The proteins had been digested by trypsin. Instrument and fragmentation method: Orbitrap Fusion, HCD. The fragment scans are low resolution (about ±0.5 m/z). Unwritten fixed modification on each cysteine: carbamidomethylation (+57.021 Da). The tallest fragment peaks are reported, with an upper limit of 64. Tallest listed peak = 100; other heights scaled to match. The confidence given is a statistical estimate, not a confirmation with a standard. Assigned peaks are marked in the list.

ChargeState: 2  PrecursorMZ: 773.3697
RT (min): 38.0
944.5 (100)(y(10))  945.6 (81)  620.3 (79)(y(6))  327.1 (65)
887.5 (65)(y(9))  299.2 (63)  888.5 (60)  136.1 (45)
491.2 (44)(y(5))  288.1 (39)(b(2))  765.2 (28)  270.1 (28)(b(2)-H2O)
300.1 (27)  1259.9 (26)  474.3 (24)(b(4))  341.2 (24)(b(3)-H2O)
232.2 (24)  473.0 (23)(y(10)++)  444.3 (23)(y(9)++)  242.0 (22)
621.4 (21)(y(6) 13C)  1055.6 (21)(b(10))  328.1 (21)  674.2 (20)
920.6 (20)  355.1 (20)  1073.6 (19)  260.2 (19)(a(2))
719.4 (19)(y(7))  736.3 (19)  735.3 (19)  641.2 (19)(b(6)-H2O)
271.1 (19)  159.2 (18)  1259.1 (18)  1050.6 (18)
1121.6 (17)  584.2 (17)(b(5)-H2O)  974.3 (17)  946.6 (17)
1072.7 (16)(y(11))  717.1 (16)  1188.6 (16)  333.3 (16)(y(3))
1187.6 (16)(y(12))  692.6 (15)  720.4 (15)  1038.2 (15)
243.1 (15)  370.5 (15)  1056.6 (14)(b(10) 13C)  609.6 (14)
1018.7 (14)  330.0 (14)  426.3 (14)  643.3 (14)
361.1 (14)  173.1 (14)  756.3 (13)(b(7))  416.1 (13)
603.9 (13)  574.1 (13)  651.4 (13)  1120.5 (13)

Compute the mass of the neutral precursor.
(m/z − 1.00728) × 2 = 1544.725 Da.

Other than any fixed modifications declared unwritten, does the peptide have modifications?
No reportable modification.

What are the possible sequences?
WTADQGPAVESASAR (almost certain)

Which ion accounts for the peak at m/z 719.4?
Ion y(7) is the peak at m/z 719.4: the last 7 residues (VESASAR), charge 1+.

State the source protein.
ABC transporter permease (BK022_10795, A0A1S1P7L9), residues 30 to 44 (not unique: other genes encoding it, 1).